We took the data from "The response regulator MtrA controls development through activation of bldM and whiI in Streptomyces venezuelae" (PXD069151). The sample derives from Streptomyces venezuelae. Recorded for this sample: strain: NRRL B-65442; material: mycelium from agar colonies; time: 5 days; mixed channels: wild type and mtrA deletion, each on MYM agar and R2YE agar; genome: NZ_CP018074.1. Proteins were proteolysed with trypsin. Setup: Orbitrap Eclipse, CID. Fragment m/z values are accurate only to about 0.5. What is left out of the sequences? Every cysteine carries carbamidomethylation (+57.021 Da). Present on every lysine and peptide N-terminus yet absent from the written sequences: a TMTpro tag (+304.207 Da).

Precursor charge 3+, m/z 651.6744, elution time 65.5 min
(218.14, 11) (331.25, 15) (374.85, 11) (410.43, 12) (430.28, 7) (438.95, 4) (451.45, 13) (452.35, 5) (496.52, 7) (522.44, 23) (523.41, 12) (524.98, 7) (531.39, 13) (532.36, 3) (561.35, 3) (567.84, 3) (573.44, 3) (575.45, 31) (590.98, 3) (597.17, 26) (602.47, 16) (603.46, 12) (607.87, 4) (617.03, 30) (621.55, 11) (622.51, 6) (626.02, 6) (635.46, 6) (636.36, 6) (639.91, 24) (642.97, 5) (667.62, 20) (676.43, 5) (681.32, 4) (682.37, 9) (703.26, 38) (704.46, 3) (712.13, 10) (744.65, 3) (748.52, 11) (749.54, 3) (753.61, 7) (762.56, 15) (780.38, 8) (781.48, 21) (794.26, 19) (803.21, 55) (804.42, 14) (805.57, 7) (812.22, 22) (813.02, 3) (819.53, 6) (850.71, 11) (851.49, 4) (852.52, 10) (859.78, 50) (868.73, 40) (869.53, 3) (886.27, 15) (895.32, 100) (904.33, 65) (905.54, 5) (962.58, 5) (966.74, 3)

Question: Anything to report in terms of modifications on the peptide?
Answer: Modifications to report: none.

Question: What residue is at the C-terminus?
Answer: Glutamine (Q).

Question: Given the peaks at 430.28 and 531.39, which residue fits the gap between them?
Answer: Peak-to-peak difference 101.11; matches threonine (T), residue mass 101.05.

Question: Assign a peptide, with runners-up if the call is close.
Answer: {"TNDIAGDGTTTATVLAQ": "99%"}

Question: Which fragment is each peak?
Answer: 218.14: y2 | 331.25: y3 | 410.43: b5^2 | 430.28: y4 | 524.98: b8^2 | 531.39: y5 | 532.36: y5 isotope | 575.45: b9^2 | 602.47: y6 | 617.03: b10-18^2 | 626.02: b10^2 | 635.46: b3 | 667.62: b11-18^2 | 676.43: b11^2 | 703.26: y7 | 712.13: b12^2 | 748.52: b4 | 749.54: b4 isotope | 762.56: b13^2 | 803.21: b14-18^2 | 812.22: b14^2 | 819.53: b5 | 859.78: b15-18^2 | 868.73: b15^2 | 895.32: b16-18^2 | 904.33: b16^2 | 962.58: y10

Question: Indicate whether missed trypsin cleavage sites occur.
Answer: There are none.